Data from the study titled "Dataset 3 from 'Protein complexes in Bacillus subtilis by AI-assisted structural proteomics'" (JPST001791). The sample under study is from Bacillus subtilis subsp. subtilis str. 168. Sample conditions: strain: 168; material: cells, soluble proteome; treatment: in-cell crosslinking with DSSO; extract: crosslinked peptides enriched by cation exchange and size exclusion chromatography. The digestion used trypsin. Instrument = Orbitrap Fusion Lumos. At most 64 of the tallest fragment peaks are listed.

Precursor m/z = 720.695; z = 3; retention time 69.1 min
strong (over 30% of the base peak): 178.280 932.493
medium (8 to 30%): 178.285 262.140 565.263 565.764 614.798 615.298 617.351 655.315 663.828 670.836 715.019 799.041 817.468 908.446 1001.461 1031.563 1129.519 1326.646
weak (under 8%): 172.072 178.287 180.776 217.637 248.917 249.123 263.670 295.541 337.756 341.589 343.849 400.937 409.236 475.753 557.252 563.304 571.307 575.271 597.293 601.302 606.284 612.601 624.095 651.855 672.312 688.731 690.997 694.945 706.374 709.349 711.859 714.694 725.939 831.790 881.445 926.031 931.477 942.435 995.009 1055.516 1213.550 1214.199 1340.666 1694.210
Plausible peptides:
1. GNQVNHFGFQVDSLEEVLK (90%)
Mods: none
Chemical formula: C96H146N26O31
Bond coverage: 7 of 18
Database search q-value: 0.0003
Organism: Bacillus subtilis
Order taken from the database: G1-N2, Q3-V4, N5-F9, S13-L14, E15-K19
Fragment assignments: b2 (172.072); y7++ (409.236); b10++ (565.263); b10++ iso1 (565.764); y10-H2O++ (571.307); b11-NH3++ (606.284); b11++ (614.798); b11++ iso1 (615.298); y5 (617.351); b12++ (672.312); p-H2O+++ (714.694); p-NH3+++ (715.019); y7 (817.468); y15++ (881.445); y8 (932.493); b17-NH3++ (942.435); y17++ (995.009); b9 (1001.461); y9 (1031.563); b10 (1129.519)